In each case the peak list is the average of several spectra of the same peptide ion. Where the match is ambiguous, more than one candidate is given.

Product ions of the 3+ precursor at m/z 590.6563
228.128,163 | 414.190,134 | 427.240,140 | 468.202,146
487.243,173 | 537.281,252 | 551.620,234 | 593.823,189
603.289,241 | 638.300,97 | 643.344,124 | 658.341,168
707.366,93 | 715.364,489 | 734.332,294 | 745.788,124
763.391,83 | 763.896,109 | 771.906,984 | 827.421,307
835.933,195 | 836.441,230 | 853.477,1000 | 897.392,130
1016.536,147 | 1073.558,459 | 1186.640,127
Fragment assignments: y4 = 487.243, y5 +R = 643.344, y7 +PL = 853.477, y7++ = 427.240, y8 +Y = 1016.536, y9 +G = 1073.558, y9++ = 537.281, y10 +L = 1186.640, y10++ = 593.823, y11++ +E = 658.341, y12++ +N = 715.364, y13++ +L = 771.906, y14++ +Q = 835.933, b2 +VQ = 228.128, y7-NH3 = 836.441, y13-NH3++ = 763.391, y14-NH3++ = 827.421, int NELG = 414.190, int PLRPNE = 707.366, y13-NH3++ isotope = 763.896
Matches:
- VQLNELGYPLRPNEK: 99%
PTMs: none; Theoretical neutral mass: 1768.9472 Da; Residues the ladder does not order: P9-L10, P12-K15

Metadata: Origin (species): Zea mays. Spectra were acquired by CID fragmentation.